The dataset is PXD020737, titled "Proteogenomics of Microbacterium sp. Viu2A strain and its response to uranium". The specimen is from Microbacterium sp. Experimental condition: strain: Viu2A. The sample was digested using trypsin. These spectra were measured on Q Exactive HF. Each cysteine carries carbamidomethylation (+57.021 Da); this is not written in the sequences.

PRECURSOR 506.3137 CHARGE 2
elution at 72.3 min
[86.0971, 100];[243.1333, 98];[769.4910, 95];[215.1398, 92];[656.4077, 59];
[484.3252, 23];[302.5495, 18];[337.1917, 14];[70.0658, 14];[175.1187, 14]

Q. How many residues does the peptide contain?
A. It has 9 residues.

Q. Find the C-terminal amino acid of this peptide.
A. Arginine, i.e. R.

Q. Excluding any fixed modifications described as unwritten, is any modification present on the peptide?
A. No, none.

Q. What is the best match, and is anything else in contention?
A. LELATPVLR (99%)

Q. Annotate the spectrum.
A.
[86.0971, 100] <immonium L/I>;[243.1333, 98] <b2>;[769.4910, 95] <y7>;[215.1398, 92] <a2>;[656.4077, 59] <y6>;
[484.3252, 23] <y4>;[302.5495, 18] <?>;[337.1917, 14] <?>;[70.0658, 14] <immonium P>;[175.1187, 14] <y1>

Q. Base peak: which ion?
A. m/z 86.0971 is assigned as immonium L/I, that is, the immonium ion of leucine or isoleucine.

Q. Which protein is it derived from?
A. Putative dipeptidase PepE (MLI01_01380, A0A4Y4B5R5, Microbacterium maritypicum), residues 135 to 143 (shared; other genes: 3).

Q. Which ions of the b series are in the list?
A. b2.

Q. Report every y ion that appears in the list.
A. y1, y4, y6 and y7.